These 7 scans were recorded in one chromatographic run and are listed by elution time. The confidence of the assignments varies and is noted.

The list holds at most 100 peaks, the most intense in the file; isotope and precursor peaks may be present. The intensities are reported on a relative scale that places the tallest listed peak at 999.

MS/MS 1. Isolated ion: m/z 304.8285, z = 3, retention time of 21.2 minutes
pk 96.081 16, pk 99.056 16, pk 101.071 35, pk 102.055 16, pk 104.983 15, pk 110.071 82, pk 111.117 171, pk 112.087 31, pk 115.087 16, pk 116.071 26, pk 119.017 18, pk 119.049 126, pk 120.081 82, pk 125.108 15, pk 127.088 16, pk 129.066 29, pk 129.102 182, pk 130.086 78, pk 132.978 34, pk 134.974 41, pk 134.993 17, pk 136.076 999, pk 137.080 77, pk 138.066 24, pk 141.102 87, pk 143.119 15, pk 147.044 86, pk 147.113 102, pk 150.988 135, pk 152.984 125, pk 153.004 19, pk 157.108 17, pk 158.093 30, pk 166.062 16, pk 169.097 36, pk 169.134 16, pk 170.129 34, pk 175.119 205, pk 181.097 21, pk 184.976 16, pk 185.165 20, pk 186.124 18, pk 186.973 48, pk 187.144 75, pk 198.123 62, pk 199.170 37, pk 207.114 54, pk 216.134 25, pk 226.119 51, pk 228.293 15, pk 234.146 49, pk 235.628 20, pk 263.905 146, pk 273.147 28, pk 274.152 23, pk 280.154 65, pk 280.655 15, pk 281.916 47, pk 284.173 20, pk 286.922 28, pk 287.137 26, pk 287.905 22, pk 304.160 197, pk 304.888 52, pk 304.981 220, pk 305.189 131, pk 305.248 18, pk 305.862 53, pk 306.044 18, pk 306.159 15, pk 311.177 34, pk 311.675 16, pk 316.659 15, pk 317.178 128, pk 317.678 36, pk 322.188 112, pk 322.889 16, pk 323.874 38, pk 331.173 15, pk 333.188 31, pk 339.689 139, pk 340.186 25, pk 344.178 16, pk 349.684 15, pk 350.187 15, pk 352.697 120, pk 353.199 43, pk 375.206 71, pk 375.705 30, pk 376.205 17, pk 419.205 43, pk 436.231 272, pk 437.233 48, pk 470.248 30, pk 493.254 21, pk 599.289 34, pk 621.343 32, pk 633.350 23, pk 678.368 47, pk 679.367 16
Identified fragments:
y1: 175.119
y2: 322.188
y3: 436.231
y4: 621.343
y4++: 311.177
y5: 678.368
y5++: 339.689
y6++: 375.206
y1-H2O: 157.108
y1-NH3: 158.093
y3-NH3: 419.205
y5-NH3++: 331.173
a2: 207.114
imm. R-NH3: 112.087
imm. F: 120.081
imm. Y: 136.076
imm. Y iso1: 137.080
y6++ iso1: 375.705
y6++ iso2: 376.205
y3 iso1: 437.233
y5 iso1: 679.367
Proposed sequence: YAGK(+57.02)NFR
Confidence: 75%

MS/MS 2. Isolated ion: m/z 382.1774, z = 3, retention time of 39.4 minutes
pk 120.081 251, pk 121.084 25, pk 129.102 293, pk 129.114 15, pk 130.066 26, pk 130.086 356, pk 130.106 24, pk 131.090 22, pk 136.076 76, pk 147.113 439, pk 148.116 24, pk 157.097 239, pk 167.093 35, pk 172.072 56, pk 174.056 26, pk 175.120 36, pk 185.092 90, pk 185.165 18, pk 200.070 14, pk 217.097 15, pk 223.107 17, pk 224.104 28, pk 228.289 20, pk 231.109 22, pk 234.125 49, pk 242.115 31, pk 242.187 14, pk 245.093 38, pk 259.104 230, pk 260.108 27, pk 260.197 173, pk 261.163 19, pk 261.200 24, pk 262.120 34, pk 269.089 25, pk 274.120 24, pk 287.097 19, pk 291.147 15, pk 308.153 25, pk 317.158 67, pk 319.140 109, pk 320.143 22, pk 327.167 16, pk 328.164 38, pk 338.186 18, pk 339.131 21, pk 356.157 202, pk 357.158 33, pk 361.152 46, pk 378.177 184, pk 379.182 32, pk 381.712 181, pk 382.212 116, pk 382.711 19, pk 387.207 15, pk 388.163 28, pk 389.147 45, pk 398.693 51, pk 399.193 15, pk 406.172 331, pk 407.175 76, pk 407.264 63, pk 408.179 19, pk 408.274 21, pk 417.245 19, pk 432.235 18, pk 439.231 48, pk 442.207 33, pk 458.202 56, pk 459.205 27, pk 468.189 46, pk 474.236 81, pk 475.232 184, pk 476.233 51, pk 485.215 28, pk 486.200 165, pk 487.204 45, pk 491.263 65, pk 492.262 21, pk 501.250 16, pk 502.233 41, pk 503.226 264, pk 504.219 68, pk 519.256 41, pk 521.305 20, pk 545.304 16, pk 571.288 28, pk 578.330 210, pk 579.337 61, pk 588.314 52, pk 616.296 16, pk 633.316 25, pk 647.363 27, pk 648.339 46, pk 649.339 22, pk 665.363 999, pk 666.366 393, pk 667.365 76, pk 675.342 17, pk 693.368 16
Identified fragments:
y1: 175.120
y2: 338.186
y3: 439.231
y4: 633.316
y4++: 317.158
y5++: 398.693
y6++: 442.207
b2: 262.120
y4-H2O++: 308.153
b2-NH3: 245.093
a2: 234.125
imm. F: 120.081
imm. R: 129.114
imm. Y: 136.076
imm. F iso1: 121.084
y5++ iso1: 399.193
Proposed sequence: NFSYH(+57.02)TYR
Confidence: 40%

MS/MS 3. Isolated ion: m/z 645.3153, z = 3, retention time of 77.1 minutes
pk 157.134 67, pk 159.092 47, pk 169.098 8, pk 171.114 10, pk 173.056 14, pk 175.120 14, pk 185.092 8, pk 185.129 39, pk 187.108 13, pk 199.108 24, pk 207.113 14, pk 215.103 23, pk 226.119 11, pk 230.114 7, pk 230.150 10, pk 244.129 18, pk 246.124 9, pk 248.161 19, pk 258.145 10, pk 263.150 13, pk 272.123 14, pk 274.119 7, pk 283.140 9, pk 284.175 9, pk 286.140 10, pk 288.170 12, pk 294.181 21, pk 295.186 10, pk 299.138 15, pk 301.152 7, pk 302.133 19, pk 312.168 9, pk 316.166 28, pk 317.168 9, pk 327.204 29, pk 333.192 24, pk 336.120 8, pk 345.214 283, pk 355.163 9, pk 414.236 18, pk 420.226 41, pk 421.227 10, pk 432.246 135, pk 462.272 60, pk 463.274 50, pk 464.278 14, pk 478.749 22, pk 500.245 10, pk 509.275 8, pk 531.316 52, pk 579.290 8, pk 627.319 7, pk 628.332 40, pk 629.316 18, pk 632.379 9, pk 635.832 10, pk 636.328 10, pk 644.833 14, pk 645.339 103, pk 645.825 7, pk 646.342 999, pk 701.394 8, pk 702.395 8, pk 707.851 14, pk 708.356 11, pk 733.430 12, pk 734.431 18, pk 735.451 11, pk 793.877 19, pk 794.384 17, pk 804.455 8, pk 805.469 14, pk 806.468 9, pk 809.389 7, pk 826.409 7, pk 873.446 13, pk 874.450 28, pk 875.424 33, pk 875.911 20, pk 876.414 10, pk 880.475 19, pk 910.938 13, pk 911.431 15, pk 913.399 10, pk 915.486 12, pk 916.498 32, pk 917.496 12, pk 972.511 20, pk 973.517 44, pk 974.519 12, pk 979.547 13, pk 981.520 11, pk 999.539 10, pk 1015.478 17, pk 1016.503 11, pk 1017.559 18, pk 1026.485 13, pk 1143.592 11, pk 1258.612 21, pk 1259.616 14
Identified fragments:
y2: 333.192
y3: 420.226
y8: 1015.478
y9: 1143.592
y10: 1258.612
y12++: 707.851
y14++: 793.877
y15++: 875.424
y16++: 910.938
b2: 185.129
b11++: 579.290
y2-NH3: 316.166
a2: 157.134
imm. W: 159.092
y2-NH3 iso1: 317.168
y3 iso1: 421.227
y12++ iso1: 708.356
y14++ iso1: 794.384
y10 iso1: 1259.616
Proposed sequence: IAYGDGVDKHTELDSWK
Confidence: 75%

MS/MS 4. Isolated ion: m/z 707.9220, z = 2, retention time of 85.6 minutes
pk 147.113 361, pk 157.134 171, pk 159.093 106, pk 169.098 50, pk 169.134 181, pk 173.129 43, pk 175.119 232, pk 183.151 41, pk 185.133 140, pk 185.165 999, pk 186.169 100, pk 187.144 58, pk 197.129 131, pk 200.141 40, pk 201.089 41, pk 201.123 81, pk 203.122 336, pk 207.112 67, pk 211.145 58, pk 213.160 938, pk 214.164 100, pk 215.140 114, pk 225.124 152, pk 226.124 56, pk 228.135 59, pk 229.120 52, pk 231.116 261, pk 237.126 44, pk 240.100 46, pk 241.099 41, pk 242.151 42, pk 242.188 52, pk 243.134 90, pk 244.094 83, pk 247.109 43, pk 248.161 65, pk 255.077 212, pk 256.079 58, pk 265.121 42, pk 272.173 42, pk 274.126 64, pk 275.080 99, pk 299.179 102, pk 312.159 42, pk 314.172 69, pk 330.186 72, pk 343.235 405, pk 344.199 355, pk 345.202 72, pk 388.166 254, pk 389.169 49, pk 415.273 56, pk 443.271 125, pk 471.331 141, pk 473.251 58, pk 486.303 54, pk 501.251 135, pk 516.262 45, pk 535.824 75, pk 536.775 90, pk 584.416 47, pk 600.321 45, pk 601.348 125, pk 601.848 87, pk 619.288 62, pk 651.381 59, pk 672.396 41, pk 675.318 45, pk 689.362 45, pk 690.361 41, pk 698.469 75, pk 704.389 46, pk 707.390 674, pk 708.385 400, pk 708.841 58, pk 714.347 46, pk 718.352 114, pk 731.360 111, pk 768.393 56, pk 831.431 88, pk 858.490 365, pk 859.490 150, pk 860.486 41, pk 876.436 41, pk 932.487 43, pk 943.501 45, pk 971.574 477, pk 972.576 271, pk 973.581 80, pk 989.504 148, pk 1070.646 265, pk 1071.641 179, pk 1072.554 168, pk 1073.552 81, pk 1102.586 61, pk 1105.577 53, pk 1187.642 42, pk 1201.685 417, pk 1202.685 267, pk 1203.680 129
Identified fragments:
y1: 147.113
y3: 343.235
y4: 471.331
y5: 584.416
y7: 858.490
y8: 971.574
y9: 1070.646
y9++: 535.824
y10: 1201.685
y10++: 601.348
b2: 213.160
b3: 344.199
b4: 443.271
a2: 185.165
a4: 415.273
internal PV-CO: 169.134
internal PV: 197.129
internal NL-CO: 200.141
internal VM-CO: 203.122
internal NL: 228.135
internal VM: 231.116
internal LK: 242.188
internal C(+57.02)N: 275.080
internal VMV: 330.186
internal LC(+57.02)N: 388.166
internal LC(+57.02)NL: 501.251
internal C(+57.02)NLK: 516.262
a2 iso1: 186.169
b2 iso1: 214.164
b3 iso1: 345.202
internal LC(+57.02)N iso1: 389.169
y10++ iso1: 601.848
y7 iso1: 859.490
y7 iso2: 860.486
y8 iso1: 972.576
y8 iso2: 973.581
y9 iso1: 1071.641
y10 iso1: 1202.685
y10 iso2: 1203.680
Proposed sequence: IVMVLC(+57.02)NLKPVK via the M+1 peak
Confidence: 99%
Chemical formula: C64H116N16O15S2 | Bonds covered: 8 of 11 | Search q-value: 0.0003 | Order not fixed by the main ion series: I1-V2, C6-N7, P10-V11

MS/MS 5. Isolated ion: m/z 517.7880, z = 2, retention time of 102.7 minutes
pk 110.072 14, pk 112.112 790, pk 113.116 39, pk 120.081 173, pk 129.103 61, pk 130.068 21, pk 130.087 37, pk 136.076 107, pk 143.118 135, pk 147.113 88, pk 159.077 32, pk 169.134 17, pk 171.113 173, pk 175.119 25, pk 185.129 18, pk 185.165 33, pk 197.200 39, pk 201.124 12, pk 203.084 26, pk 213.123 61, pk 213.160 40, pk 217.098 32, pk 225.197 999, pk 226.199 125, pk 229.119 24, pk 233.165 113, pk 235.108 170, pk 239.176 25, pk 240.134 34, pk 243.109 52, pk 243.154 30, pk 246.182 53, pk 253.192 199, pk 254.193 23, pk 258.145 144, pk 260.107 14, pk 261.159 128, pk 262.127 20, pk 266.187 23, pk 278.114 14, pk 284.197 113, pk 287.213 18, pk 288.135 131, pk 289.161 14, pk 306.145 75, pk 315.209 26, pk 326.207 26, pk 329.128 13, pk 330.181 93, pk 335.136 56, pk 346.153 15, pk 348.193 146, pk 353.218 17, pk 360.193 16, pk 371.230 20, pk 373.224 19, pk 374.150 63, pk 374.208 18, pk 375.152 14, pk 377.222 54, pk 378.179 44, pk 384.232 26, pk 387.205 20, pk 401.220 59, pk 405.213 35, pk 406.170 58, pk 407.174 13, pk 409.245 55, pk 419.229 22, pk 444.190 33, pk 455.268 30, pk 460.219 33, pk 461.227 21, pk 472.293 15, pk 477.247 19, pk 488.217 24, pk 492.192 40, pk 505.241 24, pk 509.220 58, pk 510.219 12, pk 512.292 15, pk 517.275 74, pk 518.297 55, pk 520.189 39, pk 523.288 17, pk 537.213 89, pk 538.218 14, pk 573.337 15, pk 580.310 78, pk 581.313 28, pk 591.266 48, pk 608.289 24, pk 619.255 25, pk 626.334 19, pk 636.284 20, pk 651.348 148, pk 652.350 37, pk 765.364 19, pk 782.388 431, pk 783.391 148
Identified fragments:
y1: 147.113
y2: 246.182
y3: 409.245
y4: 523.288
y5: 580.310
y6: 651.348
y7: 782.388
b2: 253.192
b3: 384.232
b4: 455.268
b5: 512.292
b6: 626.334
y1-H2O: 129.103
y1-NH3: 130.087
y7-NH3: 765.364
a1: 112.112
a2: 225.197
internal MA: 203.084
internal AGN: 243.109
internal MAG: 260.107
internal NY: 278.114
internal GNY: 335.136
internal MAGN: 374.150
internal AGNY: 406.170
imm. Y: 136.076
a1 iso1: 113.116
a2 iso1: 226.199
b2 iso1: 254.193
internal MAGN iso1: 375.152
internal AGNY iso1: 407.174
y5 iso1: 581.313
y6 iso1: 652.350
y7 iso1: 783.391
Proposed sequence: (+26.02)-LIMAGNYVK
Confidence: 80%

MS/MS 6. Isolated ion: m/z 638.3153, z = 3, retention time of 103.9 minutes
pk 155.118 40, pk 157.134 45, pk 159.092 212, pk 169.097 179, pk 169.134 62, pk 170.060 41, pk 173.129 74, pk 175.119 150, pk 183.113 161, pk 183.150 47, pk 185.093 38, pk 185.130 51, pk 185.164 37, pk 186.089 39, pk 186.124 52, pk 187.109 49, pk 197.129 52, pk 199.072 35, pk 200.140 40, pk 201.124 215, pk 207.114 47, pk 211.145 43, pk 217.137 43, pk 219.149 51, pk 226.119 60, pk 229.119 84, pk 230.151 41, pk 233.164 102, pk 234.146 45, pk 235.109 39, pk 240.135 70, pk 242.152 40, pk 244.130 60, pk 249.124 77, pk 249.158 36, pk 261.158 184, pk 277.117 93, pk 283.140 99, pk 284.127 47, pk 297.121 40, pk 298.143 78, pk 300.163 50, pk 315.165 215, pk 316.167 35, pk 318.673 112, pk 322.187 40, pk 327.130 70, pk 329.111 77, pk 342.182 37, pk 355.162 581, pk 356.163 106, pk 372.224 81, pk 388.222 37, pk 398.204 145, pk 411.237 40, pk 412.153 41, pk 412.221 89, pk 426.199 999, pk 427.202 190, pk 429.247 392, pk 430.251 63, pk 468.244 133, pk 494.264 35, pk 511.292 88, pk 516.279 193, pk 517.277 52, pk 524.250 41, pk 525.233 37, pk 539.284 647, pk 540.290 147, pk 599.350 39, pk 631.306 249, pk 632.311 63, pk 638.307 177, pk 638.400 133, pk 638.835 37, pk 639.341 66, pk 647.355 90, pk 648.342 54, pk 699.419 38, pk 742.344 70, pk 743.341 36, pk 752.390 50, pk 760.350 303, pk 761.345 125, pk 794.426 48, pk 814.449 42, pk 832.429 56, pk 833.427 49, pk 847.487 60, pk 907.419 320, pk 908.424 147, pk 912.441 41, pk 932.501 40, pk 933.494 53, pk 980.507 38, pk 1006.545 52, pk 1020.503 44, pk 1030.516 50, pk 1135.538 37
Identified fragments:
y2: 261.158
y4: 429.247
y5: 516.279
y6: 631.306
y7: 760.350
y8: 907.419
y9: 1020.503
y10: 1135.538
b2: 183.113
b3: 298.143
b4: 426.199
b5: 539.284
y2-NH3: 244.130
y3-NH3: 315.165
y4-H2O: 411.237
y4-NH3: 412.221
y7-H2O: 742.344
a2: 155.118
a4: 398.204
a5: 511.292
internal PA: 169.097
internal LP-CO: 183.150
internal SP: 185.093
internal AN: 186.089
internal DL-CO: 201.124
internal LP: 211.145
internal DL: 229.119
internal PAA: 240.135
internal QL: 242.152
internal FE-CO: 249.124
internal FE: 277.117
internal PAN: 283.140
internal PAAD: 355.162
internal PAADL: 468.244
y3-NH3 iso1: 316.167
internal PAAD iso1: 356.163
b4 iso1: 427.202
y4 iso1: 430.251
b5 iso1: 540.290
y6 iso1: 632.311
y8 iso1: 908.424
Proposed sequence: (+26.02)-VGDQLPAADLFEDSPANK
Confidence: 90%
Bonds covered: 12 of 17 | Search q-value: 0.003 | Order not fixed by the main ion series: V1-G2, P6-A8, P15-A16, N17-K18

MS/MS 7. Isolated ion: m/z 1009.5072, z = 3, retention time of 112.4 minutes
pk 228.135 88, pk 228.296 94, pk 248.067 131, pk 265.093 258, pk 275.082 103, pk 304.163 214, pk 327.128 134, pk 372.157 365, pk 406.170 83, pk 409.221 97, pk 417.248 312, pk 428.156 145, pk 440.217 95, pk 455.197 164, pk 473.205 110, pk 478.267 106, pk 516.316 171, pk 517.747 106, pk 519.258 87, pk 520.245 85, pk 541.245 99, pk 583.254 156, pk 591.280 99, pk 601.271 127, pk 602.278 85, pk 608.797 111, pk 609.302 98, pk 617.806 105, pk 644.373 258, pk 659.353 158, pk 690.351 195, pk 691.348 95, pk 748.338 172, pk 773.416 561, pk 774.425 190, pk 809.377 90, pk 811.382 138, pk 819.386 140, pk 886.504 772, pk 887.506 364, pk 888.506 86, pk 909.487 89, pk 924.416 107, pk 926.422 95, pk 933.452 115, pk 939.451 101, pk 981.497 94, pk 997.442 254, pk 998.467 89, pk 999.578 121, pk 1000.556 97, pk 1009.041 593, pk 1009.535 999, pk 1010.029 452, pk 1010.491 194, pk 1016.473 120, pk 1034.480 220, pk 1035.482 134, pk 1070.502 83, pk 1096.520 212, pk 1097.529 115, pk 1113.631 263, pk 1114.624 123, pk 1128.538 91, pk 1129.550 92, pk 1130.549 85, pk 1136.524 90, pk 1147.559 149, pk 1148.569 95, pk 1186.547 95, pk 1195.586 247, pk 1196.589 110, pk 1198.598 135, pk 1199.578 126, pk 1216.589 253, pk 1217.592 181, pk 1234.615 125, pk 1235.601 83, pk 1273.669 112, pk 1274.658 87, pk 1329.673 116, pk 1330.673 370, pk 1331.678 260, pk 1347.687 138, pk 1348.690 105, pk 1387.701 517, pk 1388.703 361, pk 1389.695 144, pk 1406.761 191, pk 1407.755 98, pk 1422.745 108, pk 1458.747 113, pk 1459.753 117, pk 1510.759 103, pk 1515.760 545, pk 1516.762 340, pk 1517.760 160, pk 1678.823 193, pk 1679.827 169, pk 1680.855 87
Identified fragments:
y2: 304.163
y3: 417.248
y4: 516.316
y5: 644.373
y6: 773.416
y7: 886.504
y8: 999.578
y9: 1113.631
y10: 1273.669
y11: 1330.673
y12: 1387.701
y13: 1458.747
y14: 1515.760
y15: 1678.823
b4: 520.245
b5: 591.280
b6: 690.351
b7: 819.386
b8: 933.452
b9: 1034.480
b9++: 517.747
b10: 1147.559
b11: 1234.615
b11++: 617.806
b12: 1347.687
b13: 1510.759
b20++: 1070.502
b9-H2O: 1016.473
b10-H2O: 1129.550
b11-H2O: 1216.589
b11-H2O++: 608.797
b12-H2O: 1329.673
b15-NH3++: 811.382
internal NI: 228.135
internal C(+57.02)N: 275.082
b11-H2O++ iso1: 609.302
b6 iso1: 691.348
y6 iso1: 774.425
y7 iso1: 887.506
y7 iso2: 888.506
b9 iso1: 1035.482
b10-H2O iso1: 1130.549
b10 iso1: 1148.569
b11-H2O iso1: 1217.592
y11 iso1: 1331.678
b12 iso1: 1348.690
y12 iso1: 1388.703
y12 iso2: 1389.695
y13 iso1: 1459.753
y14 iso1: 1516.762
y14 iso2: 1517.760
y15 iso1: 1679.827
Proposed sequence: KFDEAVENTISLYGAGGC(+57.02)NIIEQVIER via the M+1 peak
Confidence: 99%
Chemical formula: C131H209N35O45S | Bonds covered: 22 of 26 | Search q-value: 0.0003 | Order not fixed by the main ion series: K1-E4, E26-R27

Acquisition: The sample was obtained from Bombyx mori. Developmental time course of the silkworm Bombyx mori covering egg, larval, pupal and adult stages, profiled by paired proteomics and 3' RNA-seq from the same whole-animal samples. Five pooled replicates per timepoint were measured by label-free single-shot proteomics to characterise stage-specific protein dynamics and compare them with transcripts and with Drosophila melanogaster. Recorded for this sample: material: whole animal; time: egg, freshly laid (white); stage: egg. The digestion used trypsin. Data were collected with HCD fragmentation on Orbitrap Exploris 480.